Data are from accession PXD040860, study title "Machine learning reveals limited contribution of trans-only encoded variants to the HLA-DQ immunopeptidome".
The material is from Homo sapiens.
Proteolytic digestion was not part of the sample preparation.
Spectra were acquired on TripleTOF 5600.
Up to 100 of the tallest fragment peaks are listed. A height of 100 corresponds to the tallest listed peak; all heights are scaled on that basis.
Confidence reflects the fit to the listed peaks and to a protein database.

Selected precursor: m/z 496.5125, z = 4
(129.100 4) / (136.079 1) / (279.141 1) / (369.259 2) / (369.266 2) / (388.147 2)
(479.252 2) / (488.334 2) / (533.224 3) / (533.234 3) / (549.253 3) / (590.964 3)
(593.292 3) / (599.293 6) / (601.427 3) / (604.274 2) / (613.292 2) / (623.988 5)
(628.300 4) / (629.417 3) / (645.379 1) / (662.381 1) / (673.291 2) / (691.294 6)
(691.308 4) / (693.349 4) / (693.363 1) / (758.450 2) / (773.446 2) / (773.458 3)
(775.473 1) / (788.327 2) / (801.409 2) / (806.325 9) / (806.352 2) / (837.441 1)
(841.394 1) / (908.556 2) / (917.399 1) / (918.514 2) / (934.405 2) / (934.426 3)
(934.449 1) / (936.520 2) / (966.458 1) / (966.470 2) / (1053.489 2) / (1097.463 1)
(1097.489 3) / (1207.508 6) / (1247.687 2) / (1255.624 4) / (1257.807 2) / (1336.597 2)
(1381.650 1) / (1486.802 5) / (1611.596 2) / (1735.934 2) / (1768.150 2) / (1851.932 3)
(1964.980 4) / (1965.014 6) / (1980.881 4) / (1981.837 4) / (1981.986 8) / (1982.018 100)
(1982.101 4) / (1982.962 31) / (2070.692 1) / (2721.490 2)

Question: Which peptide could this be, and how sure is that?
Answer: {"IVRFLEKYKDSAQRDD": "secure"}

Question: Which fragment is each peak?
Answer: 533.234 [y4+] | 604.274 [y5+] | 691.294 [y6+] | 806.325 [y7+] | 934.426 [y8+] | 1097.489 [y9+] | 549.253 [y9++] | 613.292 [y10++] | 590.964 [y14+++] | 623.988 [y15+++] | 369.259 [b3+] | 629.417 [b5+] | 758.450 [b6+] | 388.147 [y3-NH3+] | 673.291 [y6-H2O+] | 788.327 [y7-H2O+] | 917.399 [y8-NH3+] | 1336.597 [y11-H2O+] | 1851.932 [y15-H2O+]